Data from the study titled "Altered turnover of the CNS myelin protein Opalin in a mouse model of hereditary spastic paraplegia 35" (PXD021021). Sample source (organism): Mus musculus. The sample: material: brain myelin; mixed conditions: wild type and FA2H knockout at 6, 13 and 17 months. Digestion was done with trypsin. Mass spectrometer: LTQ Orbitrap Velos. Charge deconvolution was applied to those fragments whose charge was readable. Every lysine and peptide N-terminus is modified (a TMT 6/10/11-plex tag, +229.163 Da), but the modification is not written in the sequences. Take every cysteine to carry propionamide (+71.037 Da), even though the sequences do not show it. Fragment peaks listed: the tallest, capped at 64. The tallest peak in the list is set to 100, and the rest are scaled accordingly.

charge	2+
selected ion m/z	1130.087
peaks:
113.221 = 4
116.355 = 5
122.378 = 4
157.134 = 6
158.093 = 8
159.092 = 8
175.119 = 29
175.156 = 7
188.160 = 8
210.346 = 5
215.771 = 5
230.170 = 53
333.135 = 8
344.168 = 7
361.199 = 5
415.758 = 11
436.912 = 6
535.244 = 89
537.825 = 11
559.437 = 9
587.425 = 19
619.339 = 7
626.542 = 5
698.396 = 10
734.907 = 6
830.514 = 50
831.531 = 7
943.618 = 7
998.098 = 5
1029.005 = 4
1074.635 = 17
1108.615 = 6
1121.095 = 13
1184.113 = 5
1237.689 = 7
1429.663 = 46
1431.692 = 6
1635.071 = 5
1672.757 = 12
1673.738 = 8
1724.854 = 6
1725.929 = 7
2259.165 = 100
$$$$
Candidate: KGADIMYTGTLDCWR - 0.99
PTMs: only the fixed ones; Chemical formula: C94[13C]8H161N23[15N]2O28S2; Calculated mass: 2258.1593 Da; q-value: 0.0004; Protein match: ADP/ATP translocase 1 (Slc25a4, P48962); Residues: 245-259
Peak annotations: 2259.165 precursor, 535.244 y3, 230.170 whole tag, 830.514 b4, 1429.663 y11, 175.119 y1, 587.425 b1, 1074.635 b6, 1121.095 precursor-H2O++, 1672.757 y14, 698.396 b9++, 559.437 a1, 159.092 imm W, 158.093 y1-NH3, 1237.689 b7, 344.168 y2-NH3, 361.199 y2